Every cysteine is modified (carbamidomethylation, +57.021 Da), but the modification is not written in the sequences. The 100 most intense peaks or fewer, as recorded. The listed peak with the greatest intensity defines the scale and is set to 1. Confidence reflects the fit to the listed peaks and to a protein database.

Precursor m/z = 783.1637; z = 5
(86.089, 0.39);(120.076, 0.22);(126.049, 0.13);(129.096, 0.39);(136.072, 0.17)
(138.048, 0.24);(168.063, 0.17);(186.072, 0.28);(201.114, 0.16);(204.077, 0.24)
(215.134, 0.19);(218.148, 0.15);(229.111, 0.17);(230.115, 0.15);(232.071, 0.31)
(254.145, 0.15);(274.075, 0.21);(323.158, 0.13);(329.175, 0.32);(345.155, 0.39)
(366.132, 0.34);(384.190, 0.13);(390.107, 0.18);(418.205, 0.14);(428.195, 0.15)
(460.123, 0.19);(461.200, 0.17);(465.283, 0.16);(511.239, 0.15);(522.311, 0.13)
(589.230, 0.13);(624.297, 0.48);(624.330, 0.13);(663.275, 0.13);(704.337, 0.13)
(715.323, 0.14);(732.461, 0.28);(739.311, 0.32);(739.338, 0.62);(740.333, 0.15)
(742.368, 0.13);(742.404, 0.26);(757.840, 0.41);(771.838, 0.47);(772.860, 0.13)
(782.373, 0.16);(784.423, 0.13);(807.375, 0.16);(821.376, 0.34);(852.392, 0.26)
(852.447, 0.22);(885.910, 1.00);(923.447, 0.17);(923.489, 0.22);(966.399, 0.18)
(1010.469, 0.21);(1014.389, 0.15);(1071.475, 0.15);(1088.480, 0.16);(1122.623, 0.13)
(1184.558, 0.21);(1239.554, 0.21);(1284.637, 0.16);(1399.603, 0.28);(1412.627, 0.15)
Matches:
1) DDKPVNCHQYDGLVELATICALCNDSALDYNEAK (prob. 90%)
Mods: only the fixed ones | Calculated mass: 3910.7448 Da | Protein match: Sarcoplasmic/endoplasmic reticulum calcium ATPase 2 (ATP2A2, P16615) | Position in protein: 398-431 | Organism: Homo sapiens | Precursor neutral mass: 3910.782 Da | Stretches of unproven order: D1-H8, Q9-L13, L16-L22, N24-D25, A27-L28, Y30-E32, A33-K34
What each peak is: y2 = 218.15, y5 = 624.30, y6 = 739.34, y8 = 923.45, y9 = 1010.47, y11 = 1239.55, y12 = 1399.60, y19++ = 1071.48, b8 = 966.40, b13++ = 771.84, b14++ = 821.38, int CND = 390.11

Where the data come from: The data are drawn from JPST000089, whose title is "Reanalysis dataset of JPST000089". The sample comes from Homo sapiens. Conditions of this sample: strain: TIG-120; material: dermal fibroblast cells. Peptides were produced with trypsin as the protease. The peptides were measured on TripleTOF 5600.